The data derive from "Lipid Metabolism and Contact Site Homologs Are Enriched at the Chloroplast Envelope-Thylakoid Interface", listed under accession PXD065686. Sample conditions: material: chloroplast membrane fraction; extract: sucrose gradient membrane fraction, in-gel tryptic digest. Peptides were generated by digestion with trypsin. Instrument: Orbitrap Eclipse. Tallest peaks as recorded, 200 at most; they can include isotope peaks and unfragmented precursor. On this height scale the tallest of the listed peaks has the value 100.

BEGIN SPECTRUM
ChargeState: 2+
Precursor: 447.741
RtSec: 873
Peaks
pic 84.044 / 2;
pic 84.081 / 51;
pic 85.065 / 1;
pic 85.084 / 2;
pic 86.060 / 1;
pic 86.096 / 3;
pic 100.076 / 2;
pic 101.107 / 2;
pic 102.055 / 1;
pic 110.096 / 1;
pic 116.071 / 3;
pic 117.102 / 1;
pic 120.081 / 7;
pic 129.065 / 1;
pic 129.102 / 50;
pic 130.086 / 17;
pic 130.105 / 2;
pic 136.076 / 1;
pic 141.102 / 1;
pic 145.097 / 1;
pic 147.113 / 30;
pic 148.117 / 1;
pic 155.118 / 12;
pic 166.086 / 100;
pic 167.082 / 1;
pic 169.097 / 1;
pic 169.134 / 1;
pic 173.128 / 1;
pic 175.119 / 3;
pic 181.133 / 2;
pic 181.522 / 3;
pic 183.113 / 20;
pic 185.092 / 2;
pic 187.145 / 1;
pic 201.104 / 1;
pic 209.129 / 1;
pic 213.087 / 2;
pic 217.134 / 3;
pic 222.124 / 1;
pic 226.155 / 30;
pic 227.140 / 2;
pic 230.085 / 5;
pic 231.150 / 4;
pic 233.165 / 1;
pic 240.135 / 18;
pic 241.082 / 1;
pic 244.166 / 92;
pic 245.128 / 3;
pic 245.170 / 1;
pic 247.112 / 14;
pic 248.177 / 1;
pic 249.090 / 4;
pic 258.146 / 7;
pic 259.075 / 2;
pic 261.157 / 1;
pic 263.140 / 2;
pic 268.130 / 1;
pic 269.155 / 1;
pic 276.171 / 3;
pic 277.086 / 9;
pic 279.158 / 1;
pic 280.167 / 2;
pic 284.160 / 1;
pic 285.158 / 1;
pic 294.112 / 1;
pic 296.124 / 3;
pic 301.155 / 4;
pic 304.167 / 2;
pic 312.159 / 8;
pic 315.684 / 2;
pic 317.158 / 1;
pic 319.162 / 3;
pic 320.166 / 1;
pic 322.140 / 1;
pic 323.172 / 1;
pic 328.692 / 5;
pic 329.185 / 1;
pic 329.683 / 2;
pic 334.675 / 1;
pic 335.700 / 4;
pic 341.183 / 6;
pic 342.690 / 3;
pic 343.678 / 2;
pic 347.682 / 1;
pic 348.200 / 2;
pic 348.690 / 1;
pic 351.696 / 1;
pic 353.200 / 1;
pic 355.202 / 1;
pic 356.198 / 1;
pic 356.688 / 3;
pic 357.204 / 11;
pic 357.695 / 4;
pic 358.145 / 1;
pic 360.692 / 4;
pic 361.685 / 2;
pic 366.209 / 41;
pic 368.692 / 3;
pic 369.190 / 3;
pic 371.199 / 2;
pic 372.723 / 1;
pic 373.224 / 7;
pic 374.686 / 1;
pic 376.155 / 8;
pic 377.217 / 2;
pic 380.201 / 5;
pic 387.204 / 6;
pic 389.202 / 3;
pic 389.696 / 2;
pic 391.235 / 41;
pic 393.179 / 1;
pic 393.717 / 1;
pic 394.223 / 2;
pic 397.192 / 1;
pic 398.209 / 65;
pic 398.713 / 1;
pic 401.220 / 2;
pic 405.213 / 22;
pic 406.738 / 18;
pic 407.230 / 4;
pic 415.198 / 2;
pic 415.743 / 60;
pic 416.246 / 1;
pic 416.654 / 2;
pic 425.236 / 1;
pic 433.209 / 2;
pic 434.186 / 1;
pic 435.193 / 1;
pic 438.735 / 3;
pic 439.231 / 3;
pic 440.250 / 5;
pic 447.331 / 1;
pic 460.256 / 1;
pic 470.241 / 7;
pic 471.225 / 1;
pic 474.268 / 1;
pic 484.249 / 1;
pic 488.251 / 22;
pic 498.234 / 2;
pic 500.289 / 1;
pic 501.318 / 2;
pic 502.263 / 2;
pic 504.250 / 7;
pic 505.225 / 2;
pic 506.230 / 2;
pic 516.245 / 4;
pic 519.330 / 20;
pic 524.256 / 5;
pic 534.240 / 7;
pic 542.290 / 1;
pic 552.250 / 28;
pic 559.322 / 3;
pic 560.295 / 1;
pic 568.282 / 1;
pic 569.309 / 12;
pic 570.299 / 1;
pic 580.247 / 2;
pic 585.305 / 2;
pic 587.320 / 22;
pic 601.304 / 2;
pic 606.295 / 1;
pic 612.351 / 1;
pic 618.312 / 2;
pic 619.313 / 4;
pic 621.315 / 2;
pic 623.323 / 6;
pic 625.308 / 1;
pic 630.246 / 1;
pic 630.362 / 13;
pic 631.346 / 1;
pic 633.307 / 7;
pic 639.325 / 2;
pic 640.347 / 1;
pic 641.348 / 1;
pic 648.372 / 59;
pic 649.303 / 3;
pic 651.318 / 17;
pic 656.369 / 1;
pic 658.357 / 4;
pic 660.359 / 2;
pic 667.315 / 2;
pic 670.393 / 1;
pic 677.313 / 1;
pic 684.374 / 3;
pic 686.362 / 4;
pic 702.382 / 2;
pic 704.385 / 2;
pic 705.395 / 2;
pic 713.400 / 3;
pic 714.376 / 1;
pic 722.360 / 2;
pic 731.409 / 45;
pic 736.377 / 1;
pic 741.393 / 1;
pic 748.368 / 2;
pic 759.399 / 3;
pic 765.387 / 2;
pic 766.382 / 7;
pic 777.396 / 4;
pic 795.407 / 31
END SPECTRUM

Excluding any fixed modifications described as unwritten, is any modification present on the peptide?
Yes, oxidation on M2.

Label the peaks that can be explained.
y1	147.113
y2	244.166
y3	391.235
y4	519.330
y5	648.372
y6	795.407
y6++	398.209
b2	247.112
b3	376.155
b4	504.250
b5	651.318
b6	748.368
b6++	374.686
y1-H2O	129.102
y1-NH3	130.086
y2-H2O	226.155
y2-NH3	227.140
y3-H2O	373.224
y4-H2O	501.318
y5-H2O	630.362
y5-NH3	631.346
y5-H2O++	315.684
y6-CH4SO	731.409
y6-H2O	777.396
y6-CH4SO++	366.209
y6-H2O++	389.202
y6-NH3++	389.696
b2-CH4SO	183.113
b3-H2O	358.145
b4-CH4SO	440.250
b5-CH4SO	587.320
b5-H2O	633.307
b5-H2O++	317.158
b6-CH4SO	684.374
a5	623.323
parent-CH4SO++	415.743
parent-H2O++	438.735
parent-NH3++	439.231
internal-EKF-H2O	387.204
internal-EKF	405.213
internal-EKFP	502.263
internal-M[+15.9949]EKF	552.250
imm(E-H2O)	84.044
imm(K-NH3)	84.081
imm(K)	101.107
imm(E)	102.055
imm(F)	120.081
imm(K-NH3) iso1	85.084
y1-H2O iso1	130.105
y1 iso1	148.117
y2 iso1	245.170
y6++ iso1	398.713
parent-CH4SO++ iso1	416.246

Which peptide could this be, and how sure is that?
VM[+15.9949]EKFPK
Reliability: near certain

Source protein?
Rhodanese-like domain-containing protein 11 (KIW84_053472, A0A9D4WSS5, Pisum sativum), residues 168 to 174.

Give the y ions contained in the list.
y1, y2, y3, y4, y5 and y6.

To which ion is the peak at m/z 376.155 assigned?
m/z 376.155 is labelled b3, which refers to the first 3 residues (VME), charge 1+.

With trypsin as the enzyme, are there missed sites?
1: after K4.